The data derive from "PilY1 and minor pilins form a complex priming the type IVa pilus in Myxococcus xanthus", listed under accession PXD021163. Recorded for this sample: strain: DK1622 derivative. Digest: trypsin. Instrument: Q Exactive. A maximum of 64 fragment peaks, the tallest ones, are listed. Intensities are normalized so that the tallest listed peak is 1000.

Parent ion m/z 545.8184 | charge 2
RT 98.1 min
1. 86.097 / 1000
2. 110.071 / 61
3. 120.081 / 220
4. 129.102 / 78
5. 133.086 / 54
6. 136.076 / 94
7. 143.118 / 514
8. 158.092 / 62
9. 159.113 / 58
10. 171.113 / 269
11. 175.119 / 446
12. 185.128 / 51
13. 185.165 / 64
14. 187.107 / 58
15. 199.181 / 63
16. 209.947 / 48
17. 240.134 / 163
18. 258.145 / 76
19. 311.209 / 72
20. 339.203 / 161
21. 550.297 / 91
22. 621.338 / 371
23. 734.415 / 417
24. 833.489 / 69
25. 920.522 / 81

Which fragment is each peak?
86.097	L/I immonium
143.118	a(2)
175.119	y(1)
734.415	y(6)
621.338	y(5)
171.113	b(2)
120.081	F immonium
240.134	b(3)-H2O
339.203	b(4)-H2O
550.297	y(4)
920.522	y(8)
258.145	b(3)
833.489	y(7)
158.092	y(1)-NH3
159.113	internal SV-CO
187.107	internal SV
185.128	internal LA

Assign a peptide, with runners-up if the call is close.
GLSVLALFDR, high

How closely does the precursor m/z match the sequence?
That is an error of +3.7 ppm, since the calculated m/z is 545.8164.